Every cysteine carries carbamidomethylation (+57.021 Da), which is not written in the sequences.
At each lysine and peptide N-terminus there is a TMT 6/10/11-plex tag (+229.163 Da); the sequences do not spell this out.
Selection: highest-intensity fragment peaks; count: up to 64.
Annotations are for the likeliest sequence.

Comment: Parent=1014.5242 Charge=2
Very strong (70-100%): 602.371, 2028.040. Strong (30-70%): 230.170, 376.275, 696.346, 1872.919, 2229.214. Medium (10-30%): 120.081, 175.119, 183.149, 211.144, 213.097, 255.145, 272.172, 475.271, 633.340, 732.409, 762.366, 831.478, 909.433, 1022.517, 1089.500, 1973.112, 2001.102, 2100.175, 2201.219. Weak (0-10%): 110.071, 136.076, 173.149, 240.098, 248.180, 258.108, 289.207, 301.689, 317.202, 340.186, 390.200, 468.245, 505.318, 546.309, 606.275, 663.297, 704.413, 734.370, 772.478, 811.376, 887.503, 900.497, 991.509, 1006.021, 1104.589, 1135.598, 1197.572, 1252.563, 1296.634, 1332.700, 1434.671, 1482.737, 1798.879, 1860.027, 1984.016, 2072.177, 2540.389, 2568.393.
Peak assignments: 175.119 (y1 +R), 272.172 (y2 +P), 696.346 (y5 +NFY), 811.376 (y6 +N(deam)), 1197.572 (y9 +CLL), 1296.634 (y10 +V), 1482.737 (y12 +SV), 317.202 (b1 +S), 475.271 (b3 +GT), 546.309 (b4 +A), 633.340 (b5 +S), 732.409 (b6 +V), 831.478 (b7 +V), 991.509 (b8 +C), 1104.589 (b9 +L), 1332.700 (b11 +LN(deam)), 255.145 (y2-NH3), 289.207 (a1), 704.413 (a6), 2028.040 (parent), 120.081 (imm F), 136.076 (imm Y), 230.170 (whole tag)
Sequence: SGTASVVCLLN(deam)NFYPR, probability 99%
Mods: deamidation on N11
Theoretical neutral mass: 2027.0349 Da
Share of listed intensity explained: 44%
Cleavages seen: 12 of 15
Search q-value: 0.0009
Neutral mass: 2027.034 Da
Residues the ladder does not order: G2-T3, N12-Y14

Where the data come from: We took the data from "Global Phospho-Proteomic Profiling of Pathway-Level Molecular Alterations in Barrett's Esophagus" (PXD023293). Sample source (organism): Homo sapiens. The digesting enzyme was trypsin. Acquired on Q Exactive HF-X. The peak lists were processed by MaxQuant, which moves fragments of known charge to their 1+ m/z.